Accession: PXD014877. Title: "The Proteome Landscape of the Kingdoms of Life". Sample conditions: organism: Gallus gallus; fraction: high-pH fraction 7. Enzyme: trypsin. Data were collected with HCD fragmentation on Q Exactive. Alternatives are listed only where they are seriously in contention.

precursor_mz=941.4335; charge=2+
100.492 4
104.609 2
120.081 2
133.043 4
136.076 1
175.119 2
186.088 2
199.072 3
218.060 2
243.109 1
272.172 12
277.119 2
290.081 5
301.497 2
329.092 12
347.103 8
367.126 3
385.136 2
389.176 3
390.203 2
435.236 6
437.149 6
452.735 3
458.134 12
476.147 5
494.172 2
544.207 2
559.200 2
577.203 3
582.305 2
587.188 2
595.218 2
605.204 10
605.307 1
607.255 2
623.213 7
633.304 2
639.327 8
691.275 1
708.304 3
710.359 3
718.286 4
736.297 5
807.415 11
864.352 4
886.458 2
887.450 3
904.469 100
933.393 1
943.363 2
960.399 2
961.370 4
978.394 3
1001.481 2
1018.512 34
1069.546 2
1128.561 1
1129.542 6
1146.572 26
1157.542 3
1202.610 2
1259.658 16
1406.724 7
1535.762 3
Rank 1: EGC[+57.0215]EFLQNPPAGFYPR (confidence 0.99)
Monoisotopic mass: 1880.8516 Da | Precursor mass error: +0.5 ppm | Bonds covered: 13 of 15 | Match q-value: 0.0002 | Species: Gallus gallus | Stretches of unproven order: E1-C3
Annotation: 175.12: y1 | 272.17: y2 | 435.24: y3 | 582.31: y4 | 639.33: y5 | 710.36: y6 | 807.42: y7 | 904.47: y8 | 452.74: y8++ | 1018.51: y9 | 1146.57: y10 | 1259.66: y11 | 1406.72: y12 | 1535.76: y13 | 347.10: b3 | 476.15: b4 | 623.21: b5 | 736.30: b6 | 864.35: b7 | 978.39: b8 | 887.45: y8-NH3 | 1001.48: y9-NH3 | 1129.54: y10-NH3 | 329.09: b3-H2O | 458.13: b4-H2O | 605.20: b5-H2O | 718.29: b6-H2O | 960.40: b8-H2O | 961.37: b8-NH3 | 595.22: a5 | 708.30: a6 | 218.06: internal-GC[+57.0215] | 243.11: internal-QN | 277.12: internal-EF | 290.08: internal-C[+57.0215]E | 390.20: internal-EFL | 437.15: internal-C[+57.0215]EF | 494.17: internal-GC[+57.0215]EF | 633.30: internal-PPAGFY | 120.08: imm(F) | 133.04: imm(C(cam)) | 136.08: imm(Y)